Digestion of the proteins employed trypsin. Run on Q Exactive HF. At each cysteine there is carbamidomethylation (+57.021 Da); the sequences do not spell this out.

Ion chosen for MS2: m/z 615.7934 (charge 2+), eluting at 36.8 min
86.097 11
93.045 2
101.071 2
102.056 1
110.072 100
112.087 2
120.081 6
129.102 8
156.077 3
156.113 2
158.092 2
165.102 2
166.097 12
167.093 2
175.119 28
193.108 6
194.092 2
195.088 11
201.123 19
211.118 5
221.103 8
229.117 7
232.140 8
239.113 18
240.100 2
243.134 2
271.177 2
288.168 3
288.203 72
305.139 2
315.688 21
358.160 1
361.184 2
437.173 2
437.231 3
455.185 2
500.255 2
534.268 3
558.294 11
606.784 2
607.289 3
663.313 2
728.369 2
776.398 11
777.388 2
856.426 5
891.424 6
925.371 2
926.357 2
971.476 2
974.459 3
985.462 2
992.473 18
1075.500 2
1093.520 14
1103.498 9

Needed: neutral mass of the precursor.
1229.572 Da. Working: subtract the proton mass 1.00728 from the m/z, then multiply by 2.

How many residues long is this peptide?
Residues: 10.

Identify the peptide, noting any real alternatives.
1. HTTDLEMDLR, confident, 99%

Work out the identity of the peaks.
175.119 y1 | 288.203 y2 | 534.268 y4 | 663.313 y5 | 776.398 y6 | 891.424 y7 | 992.473 y8 | 1093.520 y9 | 239.113 b2 | 455.185 b4 | 158.092 y1-NH3 | 271.177 y2-NH3 | 974.459 y8-H2O | 1075.500 y9-H2O | 221.103 b2-H2O | 925.371 b8-H2O | 211.118 a2 | 606.784 prec-H2O²⁺ | 201.123 DL-CO internal | 229.117 DL internal | 243.134 LE internal | 358.160 DLE internal | 86.097 imm(L/I) | 102.056 imm(E) | 110.072 imm(H) | 112.087 imm(R-NH3) | 607.289 prec-H2O²⁺+i